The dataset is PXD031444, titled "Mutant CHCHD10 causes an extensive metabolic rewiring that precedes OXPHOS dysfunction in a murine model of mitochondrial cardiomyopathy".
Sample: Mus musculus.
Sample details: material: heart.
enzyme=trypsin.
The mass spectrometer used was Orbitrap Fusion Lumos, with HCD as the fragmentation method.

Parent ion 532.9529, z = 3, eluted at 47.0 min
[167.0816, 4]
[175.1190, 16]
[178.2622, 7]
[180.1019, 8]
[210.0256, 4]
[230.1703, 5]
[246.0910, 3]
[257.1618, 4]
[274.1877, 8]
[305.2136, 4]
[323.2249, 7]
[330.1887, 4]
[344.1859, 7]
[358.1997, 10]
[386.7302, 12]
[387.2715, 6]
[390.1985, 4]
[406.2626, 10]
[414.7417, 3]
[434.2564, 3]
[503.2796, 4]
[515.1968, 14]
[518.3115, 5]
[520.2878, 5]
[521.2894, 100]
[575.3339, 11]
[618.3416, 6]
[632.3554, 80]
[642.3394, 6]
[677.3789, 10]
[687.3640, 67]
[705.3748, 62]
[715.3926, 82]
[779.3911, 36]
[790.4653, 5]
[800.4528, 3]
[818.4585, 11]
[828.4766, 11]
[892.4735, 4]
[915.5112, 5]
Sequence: [TMTpro]-TDPSIM[Oxidation]GGMIVR
Match confidence: 99%
Formula: C61[13C]7H118N16[15N]2O21S2
Intensity explained: 86%
Backbone bonds with an ion: 11 of 11
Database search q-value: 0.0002
Neutral mass: 1595.837 Da
Order not shown by the fragments: none
Annotated peaks:
* 175.1190 = y1+
* 246.0910 = int GGM
* 257.1618 = y2-NH3+
* 274.1877 = y2+
* 305.2136 = cleaved tag
* 358.1997 = y7-CH4SO++
* 387.2715 = y3+
* 390.1985 = y7++
* 406.2626 = b1+
* 503.2796 = b2-H2O+
* 518.3115 = y4+
* 521.2894 = b2+
* 575.3339 = y5+
* 618.3416 = b3+
* 632.3554 = y6+
* 677.3789 = a4+
* 687.3640 = b4-H2O+
* 705.3748 = b4+
* 715.3926 = y7-CH4SO+
* 779.3911 = y7+
* 790.4653 = a5+
* 800.4528 = b5-H2O+
* 818.4585 = b5+
* 828.4766 = y8-CH4SO+
* 892.4735 = y8+
* 915.5112 = y9-CH4SO+